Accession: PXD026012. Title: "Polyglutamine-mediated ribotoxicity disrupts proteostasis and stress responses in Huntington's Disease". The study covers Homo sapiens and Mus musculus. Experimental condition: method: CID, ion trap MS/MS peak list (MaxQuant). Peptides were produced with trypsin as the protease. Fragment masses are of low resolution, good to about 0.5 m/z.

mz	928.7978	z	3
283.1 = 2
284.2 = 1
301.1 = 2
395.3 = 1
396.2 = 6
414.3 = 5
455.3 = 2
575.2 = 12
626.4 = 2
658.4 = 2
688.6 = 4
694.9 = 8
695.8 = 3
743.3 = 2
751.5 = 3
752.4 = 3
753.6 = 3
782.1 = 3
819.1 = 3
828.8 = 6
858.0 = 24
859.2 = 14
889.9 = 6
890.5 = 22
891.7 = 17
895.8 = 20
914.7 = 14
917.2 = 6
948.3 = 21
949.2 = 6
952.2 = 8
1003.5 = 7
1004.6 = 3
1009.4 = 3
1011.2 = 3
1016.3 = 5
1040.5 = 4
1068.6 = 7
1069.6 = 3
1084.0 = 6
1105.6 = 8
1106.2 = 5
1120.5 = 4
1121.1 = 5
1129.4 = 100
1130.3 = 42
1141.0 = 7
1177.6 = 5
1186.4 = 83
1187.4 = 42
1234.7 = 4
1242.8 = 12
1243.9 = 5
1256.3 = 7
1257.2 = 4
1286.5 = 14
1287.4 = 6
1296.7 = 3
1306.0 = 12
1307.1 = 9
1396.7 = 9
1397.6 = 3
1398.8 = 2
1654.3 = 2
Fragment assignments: 575.2 (y5), 688.6 (y6 +I), 890.5 (y8 +SD), 1003.5 (y9 +I), 694.9 (y12++ +KEQ), 751.5 (y13++ +L), 952.2 (y16++ +WSQ), 1016.3 (y17++ +Q), 1129.4 (y19++ +PE), 1186.4 (y20++ +N), 1242.8 (y21++ +L), 1286.5 (y22++ +S), 858.0 (y22+++), 895.8 (y23+++ +I), 301.1 (b3 +[Carbamyl]-GIS), 414.3 (b4 +L), 1068.6 (b9), 1396.7 (b12 +SQL), 948.3 (b16++), 1105.6 (b19++ +SDI), 1256.3 (b22++ +DDA), 1306.0 (b23++ +V), 283.1 (b3-H2O), 396.2 (b4-H2O), 1296.7 (b23-H2O++), 1004.6 (y9 13C), 1069.6 (b9 13C), 1397.6 (b12 13C)
Best hit: [Carbamyl]-GISLNPEQWSQLKEQISDIDDAVR
Confidence in the match: 0.85
Modified residues: carbamylation on the N-terminus
Chemical formula: C119H190N34O43
Theoretical neutral mass: 2783.3726 Da
Precursor error: -0.4 ppm
Matched intensity: 62%
Bond coverage: 16 of 23
From protein: Activated RNA polymerase II transcriptional coactivator p15 (SUB1, P53999)
Taxon: Homo sapiens
Measured neutral mass: 2783.372 Da
Order not fixed by the main ion series: P6-E7, S10-Q11, K13-Q15, S17-D18, D20-A22